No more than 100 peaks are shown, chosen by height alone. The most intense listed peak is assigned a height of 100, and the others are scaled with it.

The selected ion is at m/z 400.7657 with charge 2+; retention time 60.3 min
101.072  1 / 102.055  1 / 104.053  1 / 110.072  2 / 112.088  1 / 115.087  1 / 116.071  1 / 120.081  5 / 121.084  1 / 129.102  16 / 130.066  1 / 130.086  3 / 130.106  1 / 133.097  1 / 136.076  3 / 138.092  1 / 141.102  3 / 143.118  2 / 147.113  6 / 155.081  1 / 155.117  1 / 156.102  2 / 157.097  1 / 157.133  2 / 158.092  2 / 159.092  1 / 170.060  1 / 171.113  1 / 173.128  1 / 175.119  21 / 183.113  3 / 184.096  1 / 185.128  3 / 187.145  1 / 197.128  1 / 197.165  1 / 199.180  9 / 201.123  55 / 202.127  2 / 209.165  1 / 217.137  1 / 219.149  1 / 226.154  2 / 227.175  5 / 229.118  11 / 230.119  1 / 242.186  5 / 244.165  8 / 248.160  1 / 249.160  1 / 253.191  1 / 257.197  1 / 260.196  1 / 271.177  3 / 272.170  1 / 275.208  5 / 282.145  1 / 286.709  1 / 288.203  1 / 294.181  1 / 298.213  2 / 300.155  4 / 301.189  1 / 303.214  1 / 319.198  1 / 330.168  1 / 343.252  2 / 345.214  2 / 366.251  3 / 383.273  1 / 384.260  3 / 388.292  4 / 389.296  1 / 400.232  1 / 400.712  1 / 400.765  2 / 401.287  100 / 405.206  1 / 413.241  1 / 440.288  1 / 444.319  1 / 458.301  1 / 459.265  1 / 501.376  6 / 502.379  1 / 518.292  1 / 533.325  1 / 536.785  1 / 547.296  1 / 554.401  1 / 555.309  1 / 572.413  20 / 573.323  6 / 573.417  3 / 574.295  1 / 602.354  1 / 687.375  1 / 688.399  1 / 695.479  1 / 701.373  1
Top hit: DLALLKK (99%)
Modifications: none | Elemental formula: C37H69N9O10 | Monoisotopic mass: 799.5167 Da | Precursor mass error: +0.1 ppm | Backbone bonds with an ion: 6 of 6 | Neutral mass: 799.517 Da | Residues whose order the peaks leave open: none
What each peak is: 147.11 is y1+, 275.21 is y2+, 388.29 is y3+, 501.38 is y4+, 572.41 is y5+, 286.71 is y5++, 343.25 is y6++, 229.12 is b2+, 300.16 is b3+, 413.24 is b4+, 129.10 is y1-H2O+, 130.09 is y1-NH3+, 257.20 is y2-H2O+, 282.15 is b3-H2O+, 319.20 is b6-NH3++, 201.12 is a2+, 400.77 is precursor++, 157.13 is internal LA-CO, 185.13 is internal LA, 199.18 is internal LL-CO, 227.18 is internal LL, 242.19 is internal LK, 298.21 is internal LAL, 130.11 is y1-H2O+ 13C, 202.13 is a2+ 13C, 230.12 is b2+ 13C, 389.30 is y3+ 13C, 502.38 is y4+ 13C, 573.42 is y5+ 13C

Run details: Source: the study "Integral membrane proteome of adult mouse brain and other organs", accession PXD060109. Organism of origin: Mus musculus. Conditions of this sample: genotype: wild type; material: intestine; extract: integral membrane fraction (carbonate-extracted); time: adult. The digesting enzyme was trypsin.